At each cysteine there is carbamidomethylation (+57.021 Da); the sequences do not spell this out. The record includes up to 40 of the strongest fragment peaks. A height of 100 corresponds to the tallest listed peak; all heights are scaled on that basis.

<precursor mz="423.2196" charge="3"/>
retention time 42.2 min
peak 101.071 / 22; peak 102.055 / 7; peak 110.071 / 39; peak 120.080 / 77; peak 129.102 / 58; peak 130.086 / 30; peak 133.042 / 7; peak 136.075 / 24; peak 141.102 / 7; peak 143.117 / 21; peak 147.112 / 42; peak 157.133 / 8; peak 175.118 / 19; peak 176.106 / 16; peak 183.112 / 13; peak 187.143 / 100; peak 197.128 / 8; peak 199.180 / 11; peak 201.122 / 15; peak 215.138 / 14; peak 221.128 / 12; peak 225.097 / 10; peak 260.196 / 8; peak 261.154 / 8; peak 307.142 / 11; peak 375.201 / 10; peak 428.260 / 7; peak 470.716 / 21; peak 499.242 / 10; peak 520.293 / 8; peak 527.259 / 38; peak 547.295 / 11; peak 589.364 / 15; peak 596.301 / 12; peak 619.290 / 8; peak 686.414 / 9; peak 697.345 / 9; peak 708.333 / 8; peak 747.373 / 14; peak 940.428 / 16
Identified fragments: y1 +K at 147.112; y2 +C at 307.142; y7 at 940.428; y7++ at 470.716; y8++ +L at 527.259; b2 +TL at 215.138; y1-H2O at 129.102; y1-NH3 at 130.086; b2-H2O at 197.128; a2 at 187.143; immonium Q at 101.071; immonium C(cam) at 133.042; immonium Y at 136.075
Best match: TLLADRYQCK
How sure: 0.90
Mods: only the fixed ones
Precursor error: -1.6 ppm
Backbone bonds with an ion: 4 of 9
Protein: COL6A (MEDL_61672, A0A8S3UXN4)
Residues: 116-125
Protein's organism: Mytilus edulis
Precursor neutral mass: 1266.637 Da

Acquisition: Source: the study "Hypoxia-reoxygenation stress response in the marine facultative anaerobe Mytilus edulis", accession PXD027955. The sample analysed here came from Mytilus edulis. Sample details: material: digestive gland mitochondria; extract: phosphoprotein enrichment; treatment: hypoxia-reoxygenation (10 min anoxia, 15 min reoxygenation). Proteins were cut into peptides with trypsin. Source instrument: Q Exactive.